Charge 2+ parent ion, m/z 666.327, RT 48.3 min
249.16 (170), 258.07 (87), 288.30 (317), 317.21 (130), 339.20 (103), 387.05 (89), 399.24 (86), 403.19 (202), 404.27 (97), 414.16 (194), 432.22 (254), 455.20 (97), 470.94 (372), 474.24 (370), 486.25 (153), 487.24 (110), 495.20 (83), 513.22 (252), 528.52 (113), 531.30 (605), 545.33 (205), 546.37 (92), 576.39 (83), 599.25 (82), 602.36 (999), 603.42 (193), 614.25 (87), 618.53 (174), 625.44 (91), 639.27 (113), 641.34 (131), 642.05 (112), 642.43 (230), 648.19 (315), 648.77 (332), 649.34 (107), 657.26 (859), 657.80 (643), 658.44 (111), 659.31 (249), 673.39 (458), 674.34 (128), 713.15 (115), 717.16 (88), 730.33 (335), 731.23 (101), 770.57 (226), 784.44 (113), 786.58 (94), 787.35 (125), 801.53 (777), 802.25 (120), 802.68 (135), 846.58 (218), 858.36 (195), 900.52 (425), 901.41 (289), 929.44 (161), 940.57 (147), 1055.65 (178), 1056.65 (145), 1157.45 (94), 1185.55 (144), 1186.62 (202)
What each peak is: 288.30 is y(2) | 403.19 is y(3) | 414.16 is b(5)-H2O | 432.22 is b(5) | 474.24 is y(4) | 486.25 is y(10)²⁺ | 513.22 is b(6)-H2O | 531.30 is b(6) | 545.33 is y(5) | 546.37 is y(5) 13C | 602.36 is y(6) | 603.42 is y(6) 13C | 641.34 is b(7)-H2O | 657.26 is precursor-H2O²⁺ | 659.31 is b(7) | 673.39 is y(7) | 674.34 is y(7) 13C | 730.33 is b(8) | 731.23 is b(8) 13C | 784.44 is y(8)-NH3 | 787.35 is b(9) | 801.53 is y(8) | 858.36 is b(10) | 900.52 is y(9) | 901.41 is y(9) 13C | 929.44 is b(11)
Best match: SSDAAVQAGAADLR
Posterior probability: 99%
Elemental formula: C53H90N18O22; Theoretical neutral mass: 1330.6477 Da; Matched intensity: 58%; Bond coverage: 9 of 13; Organism: Prymnesium parvum; Residues the ladder does not order: S1-A4, L13-R14

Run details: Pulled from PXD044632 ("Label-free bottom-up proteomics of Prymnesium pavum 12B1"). Sample: Prymnesium parvum. Recorded for this sample: strain: 12B1; material: lyophilized cell pellet; extract: tryptic peptides (urea/SDS lysate). Protease used: trypsin. Mass spectrometer Orbitrap Fusion, fragmentation CID. Fragment tolerance: 0.5 m/z.